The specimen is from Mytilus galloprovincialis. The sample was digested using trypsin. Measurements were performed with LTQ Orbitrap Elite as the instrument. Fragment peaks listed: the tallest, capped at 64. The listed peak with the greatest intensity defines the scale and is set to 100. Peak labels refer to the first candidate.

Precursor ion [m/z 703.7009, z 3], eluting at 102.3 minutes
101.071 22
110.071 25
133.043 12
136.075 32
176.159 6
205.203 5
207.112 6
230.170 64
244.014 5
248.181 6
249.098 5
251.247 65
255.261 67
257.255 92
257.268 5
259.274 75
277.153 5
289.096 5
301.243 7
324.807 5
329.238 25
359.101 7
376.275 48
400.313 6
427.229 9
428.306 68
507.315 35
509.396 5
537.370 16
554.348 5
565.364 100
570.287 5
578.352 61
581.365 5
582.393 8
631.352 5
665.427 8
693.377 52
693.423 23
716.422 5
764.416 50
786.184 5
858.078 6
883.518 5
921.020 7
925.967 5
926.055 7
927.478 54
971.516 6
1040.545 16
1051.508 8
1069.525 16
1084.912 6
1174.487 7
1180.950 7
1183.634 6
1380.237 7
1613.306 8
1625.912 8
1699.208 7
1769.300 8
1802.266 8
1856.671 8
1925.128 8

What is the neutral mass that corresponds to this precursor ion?
2108.081 Da, found by subtracting 1.00728 from the m/z and multiplying the difference by 3.

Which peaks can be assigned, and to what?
[(101.071, "immonium Q"), (110.071, "immonium H"), (133.043, "immonium C(cam)"), (136.075, "immonium Y"), (230.170, "cleaved tag"), (277.153, "int. LY"), (289.096, "int. QC[+57.0215]"), (301.243, "a1"), (329.238, "b1"), (376.275, "y1"), (400.313, "a2"), (427.229, "b5^2"), (428.306, "b2"), (507.315, "y2"), (537.370, "a3"), (565.364, "b3"), (578.352, "y3"), (665.427, "a4"), (693.377, "y4"), (693.423, "b4"), (764.416, "y5"), (927.478, "y6"), (1051.508, "b7-18"), (1069.525, "b7")]

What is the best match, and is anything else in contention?
[+229.1629]-VVHQC[+57.0215]SELYADAMK[+229.1629]
Probability correct: 99%
Other possibilities: none

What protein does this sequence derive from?
Programmed cell death 6-interacting protein (MGAL_10B068196, A0A8B6D9E3), residues 214 to 227 (other genes whose proteins hold it: 1).

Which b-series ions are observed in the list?
b1, b2, b3, b4, b5 and b7.